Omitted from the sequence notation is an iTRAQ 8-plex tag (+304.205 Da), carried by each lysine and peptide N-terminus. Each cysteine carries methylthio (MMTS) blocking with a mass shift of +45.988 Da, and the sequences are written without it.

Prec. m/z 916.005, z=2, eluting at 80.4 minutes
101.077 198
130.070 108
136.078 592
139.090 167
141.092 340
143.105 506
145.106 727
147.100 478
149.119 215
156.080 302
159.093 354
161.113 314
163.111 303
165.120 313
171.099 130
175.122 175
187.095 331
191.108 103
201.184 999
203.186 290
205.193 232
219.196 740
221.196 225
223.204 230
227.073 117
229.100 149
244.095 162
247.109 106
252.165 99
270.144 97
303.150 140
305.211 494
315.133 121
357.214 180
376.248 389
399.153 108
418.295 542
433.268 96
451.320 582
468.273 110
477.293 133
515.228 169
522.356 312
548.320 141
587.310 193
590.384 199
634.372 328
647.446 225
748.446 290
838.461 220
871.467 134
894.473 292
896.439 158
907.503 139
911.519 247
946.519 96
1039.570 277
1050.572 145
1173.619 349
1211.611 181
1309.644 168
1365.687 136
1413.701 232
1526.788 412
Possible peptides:
* LTDFGVQ(+0.98)GADAK [very likely, 95%]
Modified residues: deamidation on Q7 | Molecular formula: C67[13C]14H131N19[15N]2O26 | Calculated monoisotopic mass: 1829.9985 Da | Explained intensity: 20% | Backbone bonds with an ion: 7 of 11 | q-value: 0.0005 | Order not shown by the fragments: T2-D3, Q7-D10
Fragment assignments: 305.211 whole tag, 418.295 b1, 451.320 y1, 522.356 y2, 634.372 b3, 838.461 b5, 894.473 y6, 907.503 prec-NH3^2+, 1050.572 y8, 1309.644 b10, 1413.701 y11

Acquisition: Species listed for the study: Lupinus albus and Lupinus mutabilis. Recorded for this sample: material: embryonic axes; time: 96 h in vitro culture; medium: Heller medium. Protein digestion was performed with trypsin. Instrument = Q Exactive.